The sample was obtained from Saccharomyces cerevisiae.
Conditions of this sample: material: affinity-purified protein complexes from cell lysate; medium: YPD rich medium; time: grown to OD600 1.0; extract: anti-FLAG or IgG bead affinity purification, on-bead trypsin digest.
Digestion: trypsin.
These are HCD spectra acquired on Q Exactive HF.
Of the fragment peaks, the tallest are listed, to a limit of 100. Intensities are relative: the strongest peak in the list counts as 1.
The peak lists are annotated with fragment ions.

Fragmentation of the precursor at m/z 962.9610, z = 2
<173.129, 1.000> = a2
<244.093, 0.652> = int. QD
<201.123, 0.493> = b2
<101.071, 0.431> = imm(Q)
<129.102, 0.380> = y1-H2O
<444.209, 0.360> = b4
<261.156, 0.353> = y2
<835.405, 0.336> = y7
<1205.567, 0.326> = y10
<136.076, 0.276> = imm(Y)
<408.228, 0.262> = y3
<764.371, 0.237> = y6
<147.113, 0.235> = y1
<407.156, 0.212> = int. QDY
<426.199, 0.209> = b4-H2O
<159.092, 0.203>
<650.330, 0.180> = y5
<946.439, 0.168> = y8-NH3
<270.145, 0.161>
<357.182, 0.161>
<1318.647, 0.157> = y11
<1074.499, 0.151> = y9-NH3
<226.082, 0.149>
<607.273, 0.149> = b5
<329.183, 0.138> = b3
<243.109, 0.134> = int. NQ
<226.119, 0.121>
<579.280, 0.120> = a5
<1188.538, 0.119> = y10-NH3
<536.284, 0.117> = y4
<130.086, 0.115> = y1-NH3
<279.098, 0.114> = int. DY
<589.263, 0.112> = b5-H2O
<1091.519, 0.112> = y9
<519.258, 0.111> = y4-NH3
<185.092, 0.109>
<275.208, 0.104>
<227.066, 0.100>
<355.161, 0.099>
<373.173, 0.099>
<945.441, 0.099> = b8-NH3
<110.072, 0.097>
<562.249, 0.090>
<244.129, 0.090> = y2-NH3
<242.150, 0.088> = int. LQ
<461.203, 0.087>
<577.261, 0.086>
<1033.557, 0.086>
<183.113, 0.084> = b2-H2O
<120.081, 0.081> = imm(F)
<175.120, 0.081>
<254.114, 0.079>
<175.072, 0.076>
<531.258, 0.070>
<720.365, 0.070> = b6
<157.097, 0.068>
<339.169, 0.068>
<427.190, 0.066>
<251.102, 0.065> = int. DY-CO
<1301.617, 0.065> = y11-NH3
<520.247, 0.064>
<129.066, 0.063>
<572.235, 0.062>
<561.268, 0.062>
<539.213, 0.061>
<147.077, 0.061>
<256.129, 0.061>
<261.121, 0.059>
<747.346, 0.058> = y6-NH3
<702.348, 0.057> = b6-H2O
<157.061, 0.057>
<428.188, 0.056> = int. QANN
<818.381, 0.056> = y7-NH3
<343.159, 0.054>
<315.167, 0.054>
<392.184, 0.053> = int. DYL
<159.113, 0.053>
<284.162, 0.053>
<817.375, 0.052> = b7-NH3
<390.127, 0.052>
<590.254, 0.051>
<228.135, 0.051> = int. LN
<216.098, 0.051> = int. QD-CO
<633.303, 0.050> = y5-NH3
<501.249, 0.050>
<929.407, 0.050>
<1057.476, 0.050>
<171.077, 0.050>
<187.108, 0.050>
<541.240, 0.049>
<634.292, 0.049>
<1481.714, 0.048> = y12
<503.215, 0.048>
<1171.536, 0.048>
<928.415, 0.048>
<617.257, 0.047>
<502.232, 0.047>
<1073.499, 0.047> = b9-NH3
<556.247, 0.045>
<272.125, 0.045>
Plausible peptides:
- SLQDYLNQQANNQFNK (prob. 0.99)
Theoretical neutral mass: 1923.9075 Da
Precursor mass error: -0.0 ppm
Explained intensity: 70%
Backbone bonds with an ion: 13 of 15
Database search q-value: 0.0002
From protein: Suppressor protein STM1 (STM1, P39015)
Taxon: Saccharomyces cerevisiae
Precursor neutral mass: 1923.907 Da
Residues the ladder does not order: S1-L2